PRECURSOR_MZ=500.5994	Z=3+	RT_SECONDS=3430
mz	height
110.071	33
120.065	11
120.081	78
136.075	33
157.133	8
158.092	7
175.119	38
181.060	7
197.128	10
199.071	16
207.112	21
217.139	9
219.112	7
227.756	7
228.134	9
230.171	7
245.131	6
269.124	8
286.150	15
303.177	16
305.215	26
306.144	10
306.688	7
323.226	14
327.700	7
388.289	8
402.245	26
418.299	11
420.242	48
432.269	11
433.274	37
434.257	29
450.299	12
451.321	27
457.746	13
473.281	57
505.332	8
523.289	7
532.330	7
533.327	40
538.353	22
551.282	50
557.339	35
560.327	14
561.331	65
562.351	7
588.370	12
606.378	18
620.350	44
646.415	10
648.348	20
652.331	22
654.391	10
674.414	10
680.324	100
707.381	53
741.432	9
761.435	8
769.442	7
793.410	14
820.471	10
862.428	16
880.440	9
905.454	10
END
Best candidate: (+304.21)-DMELSFAVQR - confident
Theoretical neutral mass: 1498.7775 Da | Mass error: -0.7 ppm | Observed mass: 1498.776 Da | Order not shown by the fragments: none
Fragment annotation: y1 at 175.119, y2 at 303.177, y3 at 402.245, y4 at 473.281, y5 at 620.350, y6 at 707.381, y7 at 820.471, b1 at 420.242, b2 at 551.282, b3 at 680.324, b4 at 793.410, b5 at 880.440, y1-NH3 at 158.092, y2-NH3 at 286.150, b5-H2O at 862.428, a2 at 523.289, a3 at 652.331, internal-FA at 219.112, internal-VQ at 228.134, internal-SFA at 306.144, immonium F at 120.081, tag ion at 305.215

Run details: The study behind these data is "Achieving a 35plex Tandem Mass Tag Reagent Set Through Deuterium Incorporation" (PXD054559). Sample species: Homo sapiens. The digesting enzyme was trypsin. Fragmentation | HCD.